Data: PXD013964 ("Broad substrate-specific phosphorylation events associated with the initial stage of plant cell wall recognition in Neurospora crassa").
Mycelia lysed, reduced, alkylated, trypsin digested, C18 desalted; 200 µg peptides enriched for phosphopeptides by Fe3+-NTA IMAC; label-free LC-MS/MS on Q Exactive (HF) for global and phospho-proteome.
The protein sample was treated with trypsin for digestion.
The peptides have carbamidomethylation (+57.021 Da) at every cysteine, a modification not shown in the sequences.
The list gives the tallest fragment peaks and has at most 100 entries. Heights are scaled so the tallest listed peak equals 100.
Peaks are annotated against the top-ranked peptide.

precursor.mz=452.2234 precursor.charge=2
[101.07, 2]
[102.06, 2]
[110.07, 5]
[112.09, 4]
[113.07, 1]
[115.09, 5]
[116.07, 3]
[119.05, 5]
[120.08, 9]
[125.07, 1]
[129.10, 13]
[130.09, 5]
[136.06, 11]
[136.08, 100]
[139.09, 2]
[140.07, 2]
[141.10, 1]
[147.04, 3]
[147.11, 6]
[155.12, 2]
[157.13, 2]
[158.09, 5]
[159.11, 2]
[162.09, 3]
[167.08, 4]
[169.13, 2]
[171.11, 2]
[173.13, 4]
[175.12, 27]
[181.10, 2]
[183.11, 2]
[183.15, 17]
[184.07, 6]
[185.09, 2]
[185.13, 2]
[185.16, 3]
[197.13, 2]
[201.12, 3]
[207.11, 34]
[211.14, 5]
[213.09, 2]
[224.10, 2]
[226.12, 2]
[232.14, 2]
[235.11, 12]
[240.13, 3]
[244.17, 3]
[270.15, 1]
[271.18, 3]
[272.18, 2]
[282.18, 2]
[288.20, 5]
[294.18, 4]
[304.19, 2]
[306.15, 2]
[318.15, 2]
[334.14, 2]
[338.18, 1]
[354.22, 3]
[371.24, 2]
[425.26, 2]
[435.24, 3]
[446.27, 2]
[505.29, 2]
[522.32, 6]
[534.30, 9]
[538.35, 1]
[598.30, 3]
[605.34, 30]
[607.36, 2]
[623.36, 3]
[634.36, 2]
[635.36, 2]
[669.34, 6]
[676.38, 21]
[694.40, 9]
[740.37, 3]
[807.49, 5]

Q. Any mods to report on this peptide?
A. Yes. To report: oxidation on M5.

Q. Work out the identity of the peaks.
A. 175.12 is y(1)+ | 288.20 is y(2)+ | 435.24 is y(3)+ | 598.30 is y(4)+ | 669.34 is y(5)+ | 740.37 is y(6)+ | 235.11 is b(2)+ | 306.15 is b(3)+ | 158.09 is y(1)-NH3+ | 271.18 is y(2)-NH3+ | 371.24 is y(3)-CH4SO+ | 534.30 is y(4)-CH4SO+ | 605.34 is y(5)-CH4SO+ | 676.38 is y(6)-CH4SO+ | 207.11 is a(2)+ | 112.09 is immonium R-NH3 | 136.08 is immonium Y

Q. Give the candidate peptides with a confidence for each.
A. YAAYM[Oxidation]LR, 99%

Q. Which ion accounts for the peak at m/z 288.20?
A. m/z 288.20, ion y(2)+, the last 2 residues (LR), charge 1+.

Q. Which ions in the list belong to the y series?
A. y1, y2, y3, y4, y5 and y6.

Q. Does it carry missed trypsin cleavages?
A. Zero missed sites.